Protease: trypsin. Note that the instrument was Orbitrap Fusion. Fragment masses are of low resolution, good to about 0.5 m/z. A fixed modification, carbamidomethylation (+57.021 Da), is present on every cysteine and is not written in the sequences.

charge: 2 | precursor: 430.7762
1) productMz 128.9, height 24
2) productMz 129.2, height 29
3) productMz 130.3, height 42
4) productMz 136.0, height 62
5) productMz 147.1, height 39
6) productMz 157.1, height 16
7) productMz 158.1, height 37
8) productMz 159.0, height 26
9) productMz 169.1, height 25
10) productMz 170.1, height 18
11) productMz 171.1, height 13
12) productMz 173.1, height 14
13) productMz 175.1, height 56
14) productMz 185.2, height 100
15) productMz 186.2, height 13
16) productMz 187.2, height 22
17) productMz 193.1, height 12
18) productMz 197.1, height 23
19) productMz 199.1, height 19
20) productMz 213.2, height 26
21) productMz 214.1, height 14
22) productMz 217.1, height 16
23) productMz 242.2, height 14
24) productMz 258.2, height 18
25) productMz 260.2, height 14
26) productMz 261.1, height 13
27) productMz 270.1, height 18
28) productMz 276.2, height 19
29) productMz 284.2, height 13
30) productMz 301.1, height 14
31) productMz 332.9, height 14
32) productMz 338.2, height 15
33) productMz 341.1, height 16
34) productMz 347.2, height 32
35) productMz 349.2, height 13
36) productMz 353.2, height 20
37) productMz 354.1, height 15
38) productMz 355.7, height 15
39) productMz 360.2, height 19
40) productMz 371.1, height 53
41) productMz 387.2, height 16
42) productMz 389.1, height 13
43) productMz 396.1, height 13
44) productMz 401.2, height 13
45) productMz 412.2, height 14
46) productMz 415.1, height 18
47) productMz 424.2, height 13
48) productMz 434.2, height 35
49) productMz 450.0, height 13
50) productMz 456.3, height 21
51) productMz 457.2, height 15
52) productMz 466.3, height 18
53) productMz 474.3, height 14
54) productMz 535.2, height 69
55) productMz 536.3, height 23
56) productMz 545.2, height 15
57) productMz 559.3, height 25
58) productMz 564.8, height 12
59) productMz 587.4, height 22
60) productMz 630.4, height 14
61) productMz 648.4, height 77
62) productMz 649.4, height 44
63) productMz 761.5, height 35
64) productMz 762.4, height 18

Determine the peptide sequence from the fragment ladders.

The neutral mass calculated from the precursor m/z 430.7762 and charge 2+ is 859.538 Da.

y series, C-terminal residue first, counted from water plus a proton (19.018):
y1 147.1: +128.1 = K/Q
y2 260.2: +113.1 = L/I
y3 347.2: +87.0 = S
y4 434.2: +87.0 = S
y5 535.2: +101.0 = T
y6 648.4: +113.2 = L/I
y7 761.5: +113.1 = L/I
Intact peptide (MH+) less the final y ion: 99.0 = V

Peptide: VLLTSSLK | calculated mass: 859.538 Da. The ladders do not distinguish L from I or K from Q.

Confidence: 99%
Peaks accounted for:
y1 147.1
a2 185.2
b2 213.2
y2-H2O 242.2
y2 260.2
y3 347.2
y4 434.2
y5 535.2
y5 M+1 536.3
y6-H2O 630.4
y6 648.4
y7 761.5
y7 M+1 762.4